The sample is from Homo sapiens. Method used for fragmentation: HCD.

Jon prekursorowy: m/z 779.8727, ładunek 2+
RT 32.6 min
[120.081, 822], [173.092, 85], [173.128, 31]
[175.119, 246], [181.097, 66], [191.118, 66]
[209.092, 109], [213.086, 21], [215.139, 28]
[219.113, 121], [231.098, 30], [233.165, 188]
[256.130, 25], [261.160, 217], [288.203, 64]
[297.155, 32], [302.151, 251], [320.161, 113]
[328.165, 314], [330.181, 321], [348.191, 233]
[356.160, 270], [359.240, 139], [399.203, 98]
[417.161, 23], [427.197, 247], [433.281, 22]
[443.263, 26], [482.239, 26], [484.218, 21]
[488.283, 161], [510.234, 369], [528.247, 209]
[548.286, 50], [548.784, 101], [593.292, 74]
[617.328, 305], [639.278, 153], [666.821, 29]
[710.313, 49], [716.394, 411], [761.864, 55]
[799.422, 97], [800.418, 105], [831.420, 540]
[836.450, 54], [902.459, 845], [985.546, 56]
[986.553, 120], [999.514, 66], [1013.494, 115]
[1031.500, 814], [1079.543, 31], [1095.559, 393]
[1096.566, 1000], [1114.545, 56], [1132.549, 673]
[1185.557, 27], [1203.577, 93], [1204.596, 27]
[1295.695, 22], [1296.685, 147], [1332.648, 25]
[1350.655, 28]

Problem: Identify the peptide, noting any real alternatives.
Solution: {"(-17.03)-QPFATEADVEEALR": 0.99}

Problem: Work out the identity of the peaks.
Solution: 120.081 = immonium F, 173.092 = AT internal, 175.119 = y1, 181.097 = a2, 191.118 = FA-CO internal, 209.092 = b2, 213.086 = TE-H2O internal, 219.113 = FA internal, 231.098 = TE internal, 288.203 = y2, 302.151 = FAT-H2O internal, 320.161 = FAT internal, 328.165 = a3, 356.160 = b3, 359.240 = y3, 399.203 = a4, 417.161 = TEAD internal, 427.197 = b4, 488.283 = y4, 510.234 = b5-H2O, 528.247 = b5, 593.292 = y11-H2O++, 617.328 = y5, 639.278 = b6-H2O, 666.821 = y12-H2O++, 710.313 = b7-H2O, 716.394 = y6, 831.420 = y7, 902.459 = y8, 1013.494 = y9-H2O, 1031.500 = y9, 1114.545 = y10-H2O, 1132.549 = y10, 1203.577 = y11, 1332.648 = y12-H2O, 1350.655 = y12